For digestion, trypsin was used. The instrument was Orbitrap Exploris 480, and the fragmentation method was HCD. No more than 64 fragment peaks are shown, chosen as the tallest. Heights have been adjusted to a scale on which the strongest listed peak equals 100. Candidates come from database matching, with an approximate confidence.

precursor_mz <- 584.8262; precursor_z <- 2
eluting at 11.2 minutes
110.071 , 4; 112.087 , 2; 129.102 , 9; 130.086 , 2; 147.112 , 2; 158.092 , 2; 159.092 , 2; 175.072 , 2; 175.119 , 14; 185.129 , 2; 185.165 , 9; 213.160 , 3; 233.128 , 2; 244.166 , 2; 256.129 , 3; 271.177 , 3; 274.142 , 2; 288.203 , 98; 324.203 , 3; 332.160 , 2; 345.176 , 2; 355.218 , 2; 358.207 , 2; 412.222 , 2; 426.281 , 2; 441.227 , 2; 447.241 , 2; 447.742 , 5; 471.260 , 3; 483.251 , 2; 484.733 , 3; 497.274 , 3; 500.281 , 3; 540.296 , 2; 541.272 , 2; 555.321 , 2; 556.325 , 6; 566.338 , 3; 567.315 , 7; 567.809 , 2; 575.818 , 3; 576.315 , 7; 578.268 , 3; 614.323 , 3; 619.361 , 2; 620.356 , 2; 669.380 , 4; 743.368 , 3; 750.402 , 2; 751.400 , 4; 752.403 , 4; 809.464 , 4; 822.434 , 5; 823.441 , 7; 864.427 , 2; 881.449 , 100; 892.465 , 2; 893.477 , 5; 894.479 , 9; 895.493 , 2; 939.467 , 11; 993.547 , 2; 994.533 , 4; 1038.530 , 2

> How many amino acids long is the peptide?
Number of residues: 10.

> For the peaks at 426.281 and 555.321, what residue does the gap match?
Gap of 129.040 observed, consistent with residue mass 129.043 for glutamate (E).

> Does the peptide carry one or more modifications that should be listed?
No, none to report.

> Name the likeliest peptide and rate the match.
1. LVGRENPDLR [99%]

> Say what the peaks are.
175.119 y1, 288.203 y2, 500.281 y4, 614.323 y5, 743.368 y6, 213.160 b2, 426.281 b4, 555.321 b5, 881.449 b8, 441.227 b8++, 994.533 b9, 158.092 y1-NH3, 271.177 y2-NH3, 483.251 y4-NH3, 939.467 y8-NH3, 1038.530 y9-NH3, 864.427 b8-NH3, 185.165 a2, 575.818 precursor-H2O++, 576.315 precursor-NH3++, 112.087 imm. R-NH3

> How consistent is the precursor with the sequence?
Theory gives m/z 584.8253; the error is then +1.6 ppm.

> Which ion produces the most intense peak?
It is b8 at m/z 881.449: the first 8 residues (LVGRENPD), charge 1+.

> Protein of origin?
HlyC/CorC family transporter (Amuc_0555, B2UP23), residues 279 to 288.

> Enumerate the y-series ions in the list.
y1, y2, y4, y5 and y6.